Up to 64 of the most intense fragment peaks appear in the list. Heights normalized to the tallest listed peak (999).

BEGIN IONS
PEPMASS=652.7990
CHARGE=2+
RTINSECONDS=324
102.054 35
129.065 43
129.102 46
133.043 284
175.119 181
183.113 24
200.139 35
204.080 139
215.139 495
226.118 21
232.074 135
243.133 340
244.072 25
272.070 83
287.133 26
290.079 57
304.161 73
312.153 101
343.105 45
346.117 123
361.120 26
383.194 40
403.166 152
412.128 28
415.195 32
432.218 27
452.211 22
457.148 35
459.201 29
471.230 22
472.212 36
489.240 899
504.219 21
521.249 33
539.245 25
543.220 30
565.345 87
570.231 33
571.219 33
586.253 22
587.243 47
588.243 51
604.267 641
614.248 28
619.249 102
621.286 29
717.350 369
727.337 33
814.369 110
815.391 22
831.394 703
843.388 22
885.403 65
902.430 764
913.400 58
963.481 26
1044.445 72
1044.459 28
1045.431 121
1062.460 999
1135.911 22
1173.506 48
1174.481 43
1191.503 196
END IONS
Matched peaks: y1 +R (175.12), y2 +E (304.16), y3 +Q (432.22), y4 +G (489.24), y5 +D (604.27), y6 +L (717.35), y7 +N (831.39), y8 +A (902.43), y9 +C[Carbamidomethyl] (1062.46), y10 +E (1191.50), b2 +IE (243.13), b3 +C[Carbamidomethyl] (403.17), b5 +AN (588.24), y2-NH3 (287.13), y3-NH3 (415.20), y4-H2O (471.23), y4-NH3 (472.21), y5-H2O (586.25), y5-NH3 (587.24), y7-NH3 (814.37), y8-NH3 (885.40), y9-H2O (1044.46), y9-NH3 (1045.43), y10-NH3 (1174.48), b5-H2O (570.23), b5-NH3 (571.22), a2 (215.14), int. C[Carbamidomethyl]A-CO (204.08), int. C[Carbamidomethyl]A (232.07), int. EC[Carbamidomethyl]-H2O (272.07), int. EC[Carbamidomethyl] (290.08), int. EC[Carbamidomethyl]A-H2O (343.11), int. C[Carbamidomethyl]AN (346.12), int. EC[Carbamidomethyl]A (361.12), int. C[Carbamidomethyl]ANL (459.20), Imm-E (102.05), Imm-C(cam) (133.04)
Interpretation: IEC[Carbamidomethyl]ANLDGQER
Conf.: very strong
Other possibilities: nothing close
Mods: carbamidomethylation on C3 | Explained intensity: 87%

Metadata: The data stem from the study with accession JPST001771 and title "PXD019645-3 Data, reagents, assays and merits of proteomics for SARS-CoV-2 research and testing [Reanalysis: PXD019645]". Conditions of this sample: material: cells. Enzyme: trypsin. Measured on Orbitrap Fusion Lumos.